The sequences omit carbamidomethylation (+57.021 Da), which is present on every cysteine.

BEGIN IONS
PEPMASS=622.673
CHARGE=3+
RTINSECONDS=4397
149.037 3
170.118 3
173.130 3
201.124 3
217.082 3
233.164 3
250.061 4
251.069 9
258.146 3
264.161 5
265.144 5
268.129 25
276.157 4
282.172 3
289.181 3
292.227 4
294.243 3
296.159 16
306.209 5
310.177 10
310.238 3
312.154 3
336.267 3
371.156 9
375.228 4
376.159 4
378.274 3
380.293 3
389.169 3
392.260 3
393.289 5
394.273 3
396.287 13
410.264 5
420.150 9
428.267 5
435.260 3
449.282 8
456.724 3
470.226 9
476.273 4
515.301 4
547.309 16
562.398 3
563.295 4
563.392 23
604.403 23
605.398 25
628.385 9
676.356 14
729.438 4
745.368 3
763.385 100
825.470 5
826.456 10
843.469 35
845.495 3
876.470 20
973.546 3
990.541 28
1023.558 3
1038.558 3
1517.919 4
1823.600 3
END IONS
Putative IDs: {"KWISLTNFISEATVEK": "99%"}
PTMs: none
Chemical formula: C86H136N20O26
Theoretical neutral mass: 1864.9935 Da
From protein: Protein AAR2 homolog (AAR2, Q9Y312)
Protein positions: 132-147
Taxon: Homo sapiens
Order taken from the database: K1-I3, E15-K16
Assigned peaks: int IS-CO = 173.130 | int IS = 201.124 | int SE = 217.082 | y2-H2O = 258.146 | y2 = 276.157 | y3 = 375.228 | int SEAT = 389.169 | b3 = 428.267 | y4 = 476.273 | b4 = 515.301 | y5 = 547.309 | b5 = 628.385 | y6 = 676.356 | b6 = 729.438 | y7-H2O = 745.368 | y7 = 763.385 | b7-H2O = 825.470 | b7-NH3 = 826.456 | b7 = 843.469 | y8 = 876.470 | b8 = 990.541

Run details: The sample was obtained from Homo sapiens. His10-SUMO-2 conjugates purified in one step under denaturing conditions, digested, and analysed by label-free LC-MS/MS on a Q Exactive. The sample: strain: U2OS; extract: His10-SUMO-2 conjugate purification (denaturing). Cleavage enzyme: trypsin. Ion dissociation was performed by HCD.